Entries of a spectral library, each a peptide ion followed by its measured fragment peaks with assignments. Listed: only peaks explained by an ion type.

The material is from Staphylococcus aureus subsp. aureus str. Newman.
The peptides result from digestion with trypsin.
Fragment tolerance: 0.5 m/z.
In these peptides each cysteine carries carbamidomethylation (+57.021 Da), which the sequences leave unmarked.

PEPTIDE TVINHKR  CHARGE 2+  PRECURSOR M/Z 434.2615
173.14 31 a2
175.06 15 y1
200.99 19 b2
277.82 6 y4 2+
303.21 7 y2
334.23 86 y5 2+
383.73 10 y6 2+
425.02 100 p-H2O 2+
440.30 6 y3
554.33 38 y4
555.28 6 y4 isotope
565.38 6 b5
650.44 10 y5-NH3
667.42 77 y5
668.51 10 y5 isotope
693.53 16 b6
Confidence: 99%